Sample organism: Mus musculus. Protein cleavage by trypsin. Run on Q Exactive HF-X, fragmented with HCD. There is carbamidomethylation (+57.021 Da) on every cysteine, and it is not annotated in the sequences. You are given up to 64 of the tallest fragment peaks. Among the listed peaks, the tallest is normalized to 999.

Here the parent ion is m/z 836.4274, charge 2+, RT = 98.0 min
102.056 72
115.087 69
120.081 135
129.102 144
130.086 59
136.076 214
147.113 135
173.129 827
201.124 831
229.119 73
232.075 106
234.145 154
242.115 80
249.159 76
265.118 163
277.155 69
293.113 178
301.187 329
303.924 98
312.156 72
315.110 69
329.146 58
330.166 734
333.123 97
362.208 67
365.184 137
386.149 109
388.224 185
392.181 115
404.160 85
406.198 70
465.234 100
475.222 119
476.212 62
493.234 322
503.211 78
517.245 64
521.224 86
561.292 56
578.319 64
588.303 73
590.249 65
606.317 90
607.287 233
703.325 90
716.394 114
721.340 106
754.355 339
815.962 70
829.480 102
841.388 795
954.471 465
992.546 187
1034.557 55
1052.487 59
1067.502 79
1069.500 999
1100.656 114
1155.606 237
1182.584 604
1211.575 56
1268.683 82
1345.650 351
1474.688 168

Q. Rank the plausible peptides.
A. ACTALYYLSQLSPGK, 0.99

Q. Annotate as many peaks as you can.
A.
147.11,y1
301.19,y3
388.22,y4
716.39,y7
829.48,y8
992.55,y9
1155.61,y10
1268.68,y11
232.08,b2
333.12,b3
404.16,b4
517.25,b5
129.10,y1-H2O
130.09,y1-NH3
315.11,b3-H2O
386.15,b4-H2O
136.08,imm(Y)